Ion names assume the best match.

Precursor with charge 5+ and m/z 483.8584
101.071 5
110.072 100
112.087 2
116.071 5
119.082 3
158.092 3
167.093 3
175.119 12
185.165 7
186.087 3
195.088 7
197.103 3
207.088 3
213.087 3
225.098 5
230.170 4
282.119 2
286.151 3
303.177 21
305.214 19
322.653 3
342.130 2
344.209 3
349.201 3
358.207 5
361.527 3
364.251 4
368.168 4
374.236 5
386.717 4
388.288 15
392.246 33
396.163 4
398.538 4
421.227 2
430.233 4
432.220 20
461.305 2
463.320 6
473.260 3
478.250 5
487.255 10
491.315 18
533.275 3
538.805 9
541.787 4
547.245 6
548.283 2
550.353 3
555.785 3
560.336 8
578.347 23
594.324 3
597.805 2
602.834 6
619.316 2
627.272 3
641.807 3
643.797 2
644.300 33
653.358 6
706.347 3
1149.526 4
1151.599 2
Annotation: 175.119 [y1 +R]; 303.177 [y2 +Q]; 432.220 [y3 +E]; 547.245 [y4 +D]; 644.300 [y5 +P]; 322.653 [y5(2+)]; 538.805 [y6(2+) +K[TMTpro]]; 602.834 [y7(2+) +Q]; 653.358 [y8(2+) +T]; 392.246 [b1 +[TMTpro]-S]; 491.315 [b2 +V]; 578.347 [b3 +S]; 358.207 [b4(2+) +H]; 386.717 [b5(2+) +G]; 430.233 [b6(2+) +S]; 487.255 [b7(2+) +N]; 555.785 [b8(2+) +H]; 158.092 [y1-NH3]; 286.151 [y2-NH3]; 627.272 [y5-NH3]; 594.324 [y7-NH3(2+)]; 560.336 [b3-H2O]; 349.201 [b4-H2O(2+)]; 421.227 [b6-H2O(2+)]; 478.250 [b7-H2O(2+)]; 364.251 [a1]; 463.320 [a2]; 550.353 [a3]; 167.093 [internal HG-CO]; 195.088 [internal HG]; 197.103 [internal SH-CO]; 207.088 [internal SH-H2O]; 213.087 [internal PD]; 225.098 [internal SH]; 282.119 [internal SHG]; 342.130 [internal PDE]; 396.163 [internal HGSN]; 101.071 [imm Q]; 110.072 [imm H]; 112.087 [imm R-NH3]; 305.214 [intact tag]
Putative peptide: [TMTpro]-SVSHGSNHTQK[TMTpro]PDEQR, probability 0.99
Intensity explained: 83% | Bond coverage: 15 of 15 | Protein: Protein PRRC2C (PRRC2C, Q9Y520) | Precursor neutral mass: 2414.256 Da

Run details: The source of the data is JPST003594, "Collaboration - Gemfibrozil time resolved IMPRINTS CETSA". Sample from Homo sapiens. Sample conditions: strain: PC3; fraction: 7. Proteins were digested with trypsin. Fragment spectra were generated by HCD and measured on Q Exactive.